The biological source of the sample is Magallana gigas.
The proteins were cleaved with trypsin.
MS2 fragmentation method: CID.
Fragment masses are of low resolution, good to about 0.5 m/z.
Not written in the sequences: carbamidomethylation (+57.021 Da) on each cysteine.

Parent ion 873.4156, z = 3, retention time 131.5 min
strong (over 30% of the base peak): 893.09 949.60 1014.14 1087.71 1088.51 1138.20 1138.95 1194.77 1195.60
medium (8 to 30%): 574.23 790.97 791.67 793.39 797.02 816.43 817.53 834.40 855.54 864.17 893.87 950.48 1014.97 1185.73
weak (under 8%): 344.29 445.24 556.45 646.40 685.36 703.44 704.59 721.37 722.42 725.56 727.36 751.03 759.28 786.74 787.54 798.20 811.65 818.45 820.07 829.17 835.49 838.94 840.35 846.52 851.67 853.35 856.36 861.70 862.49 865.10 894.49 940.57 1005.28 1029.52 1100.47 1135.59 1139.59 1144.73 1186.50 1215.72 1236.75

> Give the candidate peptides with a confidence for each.
1. TELTFELPDSEKQCFFEQIEK [0.99]

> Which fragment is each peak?
344.29: b3
445.24: b4
574.23: b5-H2O
646.40: y5
721.37: b6
790.97: y19-H2O+++
793.39: y6
797.02: y19+++
816.43: b7-H2O
817.53: b7-H2O M+1
834.40: b7
893.09: y14++
949.60: y15++
1014.14: y16++
1087.71: y17++
1100.47: y8
1138.20: y18++
1185.73: y19-H2O++
1194.77: y19++
1236.75: b20++